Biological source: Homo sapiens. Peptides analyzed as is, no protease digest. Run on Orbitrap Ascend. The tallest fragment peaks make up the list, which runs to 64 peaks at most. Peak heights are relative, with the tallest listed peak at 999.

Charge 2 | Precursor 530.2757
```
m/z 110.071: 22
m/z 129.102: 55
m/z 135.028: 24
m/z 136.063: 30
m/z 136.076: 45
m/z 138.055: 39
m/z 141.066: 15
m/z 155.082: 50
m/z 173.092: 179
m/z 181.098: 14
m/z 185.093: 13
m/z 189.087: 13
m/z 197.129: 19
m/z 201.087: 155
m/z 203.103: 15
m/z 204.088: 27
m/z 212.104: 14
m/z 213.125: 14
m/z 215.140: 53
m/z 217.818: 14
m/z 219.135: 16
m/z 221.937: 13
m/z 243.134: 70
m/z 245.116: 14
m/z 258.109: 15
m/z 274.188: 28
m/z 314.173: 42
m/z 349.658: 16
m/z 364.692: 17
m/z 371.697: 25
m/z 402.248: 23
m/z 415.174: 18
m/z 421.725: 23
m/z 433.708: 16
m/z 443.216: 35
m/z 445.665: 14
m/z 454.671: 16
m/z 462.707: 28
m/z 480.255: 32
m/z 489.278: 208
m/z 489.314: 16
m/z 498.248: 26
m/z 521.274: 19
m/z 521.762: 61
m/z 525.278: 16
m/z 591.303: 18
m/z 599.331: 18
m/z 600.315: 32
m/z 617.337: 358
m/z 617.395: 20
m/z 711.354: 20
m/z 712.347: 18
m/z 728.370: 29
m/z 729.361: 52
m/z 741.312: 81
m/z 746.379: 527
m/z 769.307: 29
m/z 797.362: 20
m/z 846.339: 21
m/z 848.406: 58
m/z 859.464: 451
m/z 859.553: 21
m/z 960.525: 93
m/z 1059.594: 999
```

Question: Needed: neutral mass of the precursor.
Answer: M = (m/z − 1.00728) × 2 = 1058.537 Da.

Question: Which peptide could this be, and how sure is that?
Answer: AEIEQSQRV
P(correct): 0.99

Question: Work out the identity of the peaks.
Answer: 746.379: y6 | 859.464: y7 | 617.337: y5 | 489.278: y4 | 173.092: a2 | 201.087: b2 | 243.134: int EI | 521.762: prec-NH3++ | 215.140: int EI-CO | 314.173: b3 | 443.216: b4 | 600.315: y5-NH3 | 728.370: y6-H2O | 274.188: y2 | 402.248: y3 | 421.725: y7-NH3++ | 521.274: prec-H2O++ | 599.331: y5-H2O | 364.692: y6-H2O++ | 258.109: int EQ